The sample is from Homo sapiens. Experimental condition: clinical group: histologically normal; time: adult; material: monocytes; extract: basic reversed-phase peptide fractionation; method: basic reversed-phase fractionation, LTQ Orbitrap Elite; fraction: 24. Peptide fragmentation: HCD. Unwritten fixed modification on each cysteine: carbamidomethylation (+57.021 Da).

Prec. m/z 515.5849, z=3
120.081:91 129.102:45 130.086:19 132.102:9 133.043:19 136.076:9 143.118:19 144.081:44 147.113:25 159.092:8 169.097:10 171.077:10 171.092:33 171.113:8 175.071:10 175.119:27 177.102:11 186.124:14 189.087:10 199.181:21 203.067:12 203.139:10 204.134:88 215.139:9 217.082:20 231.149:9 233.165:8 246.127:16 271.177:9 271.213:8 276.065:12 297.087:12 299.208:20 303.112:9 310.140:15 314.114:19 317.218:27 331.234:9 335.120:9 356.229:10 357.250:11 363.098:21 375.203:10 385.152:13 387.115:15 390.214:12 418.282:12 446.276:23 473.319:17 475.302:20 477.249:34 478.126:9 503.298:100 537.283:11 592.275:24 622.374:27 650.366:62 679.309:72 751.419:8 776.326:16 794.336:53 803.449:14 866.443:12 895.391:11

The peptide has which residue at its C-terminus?
That is lysine (K).

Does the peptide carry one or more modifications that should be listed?
Modifications to report: none.

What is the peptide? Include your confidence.
KGIFGFTDSDCIGK
Conf.: 99%
Could also be: nothing close

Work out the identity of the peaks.
147.113 = y1, 204.134 = y2, 317.218 = y3, 477.249 = y4, 592.275 = y5, 679.309 = y6, 794.336 = y7, 895.391 = y8, 186.124 = b2, 299.208 = b3, 446.276 = b4, 503.298 = b5, 650.366 = b6, 751.419 = b7, 866.443 = b8, 129.102 = y1-18, 130.086 = y1-17, 776.326 = y7-18, 169.097 = b2-17, 271.213 = a3, 418.282 = a4, 475.302 = a5, 622.374 = a6, 143.118 = GI-28 internal, 171.113 = GI internal, 175.071 = DS-28 internal, 189.087 = TD-28 internal, 203.067 = DS internal, 217.082 = TD internal, 276.065 = DC internal, 363.098 = SDC internal, 375.203 = GIFG internal, 478.126 = DSDC internal, 120.081 = F immonium, 133.043 = C(cam) immonium

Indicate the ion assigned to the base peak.
The signal at m/z 503.298 is annotated b5: the first 5 residues (KGIFG), charge 1+.